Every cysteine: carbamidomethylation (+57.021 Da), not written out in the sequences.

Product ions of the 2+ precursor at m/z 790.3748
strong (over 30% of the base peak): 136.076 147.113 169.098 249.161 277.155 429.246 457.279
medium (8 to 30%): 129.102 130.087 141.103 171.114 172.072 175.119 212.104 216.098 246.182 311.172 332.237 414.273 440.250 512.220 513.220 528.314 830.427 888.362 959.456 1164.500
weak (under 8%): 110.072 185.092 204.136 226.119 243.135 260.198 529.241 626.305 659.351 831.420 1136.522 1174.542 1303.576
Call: YLESQEGNMAPNVK (99%)
Elemental formula: C67H106N18O24S | Bond coverage: 9 of 13 | Organism: Neurospora crassa | Precursor neutral mass: 1578.735 Da | Order not shown by the fragments: Y1-L2, S4-Q5, G7-N8, P11-N12
Ions assigned:
129.102	y1-18
130.087	y1-17
136.076	Imm-Y
141.103	internal AP-28
147.113	y1
169.098	internal AP
172.072	internal GN
212.104	internal PN
216.098	internal SQ
243.135	internal LE
246.182	y2
249.161	a2
277.155	b2
311.172	internal PNV
440.250	y4-17
457.279	y4
528.314	y5
659.351	y6
830.427	y8
959.456	y9
1174.542	y11
1303.576	y12

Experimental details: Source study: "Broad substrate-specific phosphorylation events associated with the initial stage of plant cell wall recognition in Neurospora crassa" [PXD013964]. Sample source (organism): Neurospora crassa. Recorded for this sample: strain: FGSC 2489; genotype: wild type; medium: Vogel's salts, pre-grown on 2% sucrose; treatment: cellobiose; dose: 0.5%; time: 2 minute. Proteins were proteolysed with trypsin. Tandem mass spectra were obtained on Q Exactive.